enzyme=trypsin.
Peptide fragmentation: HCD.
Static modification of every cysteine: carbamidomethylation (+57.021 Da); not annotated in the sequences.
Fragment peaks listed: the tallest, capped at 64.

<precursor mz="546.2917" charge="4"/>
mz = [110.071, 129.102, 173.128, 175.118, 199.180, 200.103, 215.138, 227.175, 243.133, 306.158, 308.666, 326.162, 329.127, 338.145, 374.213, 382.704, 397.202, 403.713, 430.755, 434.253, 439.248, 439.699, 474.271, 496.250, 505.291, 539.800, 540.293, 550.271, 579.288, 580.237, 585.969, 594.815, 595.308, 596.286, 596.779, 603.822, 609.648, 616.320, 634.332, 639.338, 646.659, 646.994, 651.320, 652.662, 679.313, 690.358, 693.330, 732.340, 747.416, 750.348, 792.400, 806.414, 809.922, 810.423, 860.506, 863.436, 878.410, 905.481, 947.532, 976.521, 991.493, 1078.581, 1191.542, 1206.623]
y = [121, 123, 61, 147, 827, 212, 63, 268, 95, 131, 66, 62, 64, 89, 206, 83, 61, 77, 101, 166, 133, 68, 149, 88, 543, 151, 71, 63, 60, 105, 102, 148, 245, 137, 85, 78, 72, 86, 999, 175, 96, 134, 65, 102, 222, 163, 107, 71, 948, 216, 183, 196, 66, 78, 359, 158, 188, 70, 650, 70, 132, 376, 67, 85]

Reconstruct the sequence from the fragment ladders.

A precursor at m/z 546.2917 with charge 4+ means a neutral mass of 2181.138 Da.

From a start of water plus a proton (19.018), the y ions read from the C-terminal end:
y1 175.118: +156.100 = R
y2 306.158: +131.040 = M
y3 434.253: +128.095 = K
y4 505.291: +71.038 = A
y5 634.332: +129.041 = E
y6 747.416: +113.084 = L/I
y7 860.506: +113.090 = L/I
y8 947.532: +87.026 = S
y9 1078.581: +131.049 = M
y10 1206.623: +128.042 = Q
Beyond the last y ion, up to the whole peptide (MH+): 975.52 = a gap of unknown composition

Series: b; read from: N-terminus; start: a proton (1.007):
b2 227.175: +226.168 = maybe L/I + L/I
b? 806.414: +579.239 = a gap of unknown composition
b? 905.481: +99.067 = V
b? 976.521: +71.040 = A

That gives [226.168][579.239]VAQMSLLEAKMR; these steps do not settle the rest. Each L may be isoleucine.

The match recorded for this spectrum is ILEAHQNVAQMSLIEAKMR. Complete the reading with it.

226.168 Da is IL, whose residues add up to 226.168.
579.239 Da is EAHQN, whose residues add up to 579.240.
Whole peptide: calculated 2181.140 Da, measured 2181.138.

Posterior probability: 99%
Peaks accounted for: 110.071 -> immonium H, 175.118 -> y1, 199.180 -> a2, 200.103 -> internal-AQ, 215.138 -> internal-LE-CO, 227.175 -> b2, 243.133 -> internal-LE, 306.158 -> y2, 308.666 -> y5-H2O^2+, 338.145 -> internal-EAH, 374.213 -> y6^2+, 403.713 -> b7^2+, 430.755 -> y7^2+, 434.253 -> y3, 474.271 -> y8^2+, 505.291 -> y4, 585.969 -> y15^3+, 594.815 -> y10-H2O^2+, 595.308 -> y10-NH3^2+, 603.822 -> y10^2+, 609.648 -> y16^3+, 616.320 -> y5-H2O, 634.332 -> y5, 639.338 -> y11^2+, 652.662 -> y17^3+, 690.358 -> y18^3+, 747.416 -> y6, 806.414 -> b7, 809.922 -> y14^2+, 810.423 -> y14^2+ isotope, 860.506 -> y7, 905.481 -> b8, 947.532 -> y8, 976.521 -> b9, 1078.581 -> y9, 1206.623 -> y10